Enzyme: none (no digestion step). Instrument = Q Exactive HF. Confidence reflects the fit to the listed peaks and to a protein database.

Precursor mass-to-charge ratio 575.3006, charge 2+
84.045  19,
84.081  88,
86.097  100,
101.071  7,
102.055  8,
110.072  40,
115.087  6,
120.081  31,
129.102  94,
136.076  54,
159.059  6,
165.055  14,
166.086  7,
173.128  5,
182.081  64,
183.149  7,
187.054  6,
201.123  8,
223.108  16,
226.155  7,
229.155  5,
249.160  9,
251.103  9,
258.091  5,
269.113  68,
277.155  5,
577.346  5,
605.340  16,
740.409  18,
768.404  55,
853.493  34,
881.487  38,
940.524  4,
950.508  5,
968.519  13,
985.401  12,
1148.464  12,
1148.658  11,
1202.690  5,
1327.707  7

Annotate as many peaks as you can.
182.081,y_1
269.113,y_2
605.340,b_5
768.404,b_6
881.487,b_7
968.519,b_8
251.103,y_2-18
950.508,b_8-18
577.346,a_5
740.409,a_6
853.493,a_7
940.524,a_8
173.128,int. IS-28
201.123,int. IS
249.160,int. YI-28
277.155,int. YI
86.097,imm L/I
136.076,imm Y

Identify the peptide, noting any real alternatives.
TARYIYISY, almost certain, 99%

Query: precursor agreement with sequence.
The calculated value is m/z 575.3006, and the resulting error is 0.0 ppm.

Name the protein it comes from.
Major facilitator superfamily domain-containing protein 6 (MFSD6, Q6ZSS7, Homo sapiens), residues 521 to 529.

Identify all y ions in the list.
y1 and y2.

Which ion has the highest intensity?
The peak at m/z 86.097 is the ion imm L/I, which here means the immonium ion of leucine or isoleucine.